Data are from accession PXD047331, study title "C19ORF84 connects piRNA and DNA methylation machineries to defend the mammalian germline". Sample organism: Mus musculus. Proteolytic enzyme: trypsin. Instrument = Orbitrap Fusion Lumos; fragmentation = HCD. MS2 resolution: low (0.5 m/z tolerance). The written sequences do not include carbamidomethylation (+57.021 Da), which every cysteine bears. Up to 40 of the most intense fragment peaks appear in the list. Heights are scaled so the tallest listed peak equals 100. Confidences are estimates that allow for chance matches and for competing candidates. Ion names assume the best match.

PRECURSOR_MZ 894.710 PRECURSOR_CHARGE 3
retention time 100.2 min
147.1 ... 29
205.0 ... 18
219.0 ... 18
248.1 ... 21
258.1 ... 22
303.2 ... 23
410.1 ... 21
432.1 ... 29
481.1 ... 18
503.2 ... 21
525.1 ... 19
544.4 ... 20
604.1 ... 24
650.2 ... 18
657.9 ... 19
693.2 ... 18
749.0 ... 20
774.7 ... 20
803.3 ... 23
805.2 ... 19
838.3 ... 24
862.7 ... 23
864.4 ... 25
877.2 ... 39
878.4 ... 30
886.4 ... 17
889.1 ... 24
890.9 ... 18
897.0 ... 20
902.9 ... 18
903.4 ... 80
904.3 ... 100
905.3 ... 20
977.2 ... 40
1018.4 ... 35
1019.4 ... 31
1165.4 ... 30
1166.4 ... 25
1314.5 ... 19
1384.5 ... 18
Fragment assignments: 303.2 [y2 +QR]; 432.1 [y3 +E]; 503.2 [y4 +A]; 604.1 [y5 +T]; 903.4 [y8 +PTT]; 1018.4 [y9 +D]; 1165.4 [y10 +M[Oxidation]]; 749.0 [y13++ +LAM[Oxidation]]; 248.1 [b2 +SC]; 544.4 [b9++]; 650.2 [b11++ +VL]; 886.4 [y8-NH3]; 1166.4 [y10 M+1]
What it could be:
  SCTTESCNFVLAM[Oxidation]M[Oxidation]DPTTTAEQR [90%]
Modified residues: oxidation on M13 and oxidation on M14 | Explained intensity: 34% | Cleavages seen: 11 of 22 | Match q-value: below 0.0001 | Organism: Mus musculus | Measured neutral mass: 2681.108 Da